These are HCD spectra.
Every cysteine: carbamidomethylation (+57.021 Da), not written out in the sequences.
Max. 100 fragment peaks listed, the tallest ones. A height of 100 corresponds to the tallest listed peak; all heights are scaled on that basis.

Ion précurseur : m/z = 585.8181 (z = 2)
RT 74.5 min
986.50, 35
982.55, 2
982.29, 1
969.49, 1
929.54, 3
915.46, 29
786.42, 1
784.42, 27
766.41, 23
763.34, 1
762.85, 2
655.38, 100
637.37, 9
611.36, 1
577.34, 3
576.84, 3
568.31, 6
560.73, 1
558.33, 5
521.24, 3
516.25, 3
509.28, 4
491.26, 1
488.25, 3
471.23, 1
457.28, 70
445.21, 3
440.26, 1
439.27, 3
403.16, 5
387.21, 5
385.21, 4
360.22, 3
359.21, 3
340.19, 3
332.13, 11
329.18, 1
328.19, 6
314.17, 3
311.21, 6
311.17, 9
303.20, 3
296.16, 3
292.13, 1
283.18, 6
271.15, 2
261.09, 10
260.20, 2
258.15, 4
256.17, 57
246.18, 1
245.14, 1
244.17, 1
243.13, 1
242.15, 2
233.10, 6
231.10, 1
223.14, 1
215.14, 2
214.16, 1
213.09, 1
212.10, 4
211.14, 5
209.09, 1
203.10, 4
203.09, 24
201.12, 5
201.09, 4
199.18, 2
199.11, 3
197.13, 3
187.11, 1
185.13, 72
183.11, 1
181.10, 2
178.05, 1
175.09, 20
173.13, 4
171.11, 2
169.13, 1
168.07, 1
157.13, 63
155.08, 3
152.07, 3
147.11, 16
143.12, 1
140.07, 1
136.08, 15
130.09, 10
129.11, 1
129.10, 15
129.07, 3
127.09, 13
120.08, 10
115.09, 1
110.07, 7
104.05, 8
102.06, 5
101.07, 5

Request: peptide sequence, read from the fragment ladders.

The precursor is at m/z 585.8181, its charge is 2+, and its neutral mass is 1169.622 Da.

Reading the y ions from the C-terminus, with water plus a proton (19.018) as the start:
y1 147.11: +128.09 = K
y2 246.18: +99.07 = V
y3 303.20: +57.02 = G
y4 360.22: +57.02 = G
y5 457.28: +97.06 = P
y6 558.33: +101.05 = T
y7 655.38: +97.05 = P
y8 784.42: +129.04 = E
y9 915.46: +131.04 = M
y10 986.50: +71.04 = A
Last y ion to MH+: 184.13 = possibly A + L/I (order not shown)

b series, N-terminal end first, starting from the mass of a proton (1.007):
b2 185.13: +184.12 = possibly A + L/I (order not shown)
b3 256.17: +71.04 = A
b4 387.21: +131.04 = M
b5 516.25: +129.04 = E

These steps get as far as <184.12>AMEPTPGGVK, leaving the gaps open.

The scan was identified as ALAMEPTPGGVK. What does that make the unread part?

184.12 = AL (calculated 184.121)
The whole peptide comes to 1169.611 Da, against 1169.622 measured.

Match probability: 0.99
Explained peaks:
- y1, 147.11
- y2, 246.18
- y3, 303.20
- y4, 360.22
- y5, 457.28
- y6, 558.33
- y7, 655.38
- y7(2+), 328.19
- y8, 784.42
- y9, 915.46
- y10, 986.50
- b2, 185.13
- b3, 256.17
- b4, 387.21
- b5, 516.25
- y1-H2O, 129.10
- y1-NH3, 130.09
- y5-NH3, 440.26
- y7-H2O, 637.37
- y8-H2O, 766.41
- a2, 157.13
- a4, 359.21
- a5, 488.25
- internal PG-CO, 127.09
- internal PG, 155.08
- internal PT-CO, 171.11
- internal AM-CO, 175.09
- internal PT-H2O, 181.10
- internal PT, 199.11
- internal AM, 203.09
- internal PGG, 212.10
- internal ME-CO, 233.10
- internal ME, 261.09
- internal PTP, 296.16
- internal PGGV, 311.17
- internal AME, 332.13
- internal LAME, 445.21
- immonium E, 102.06
- immonium M, 104.05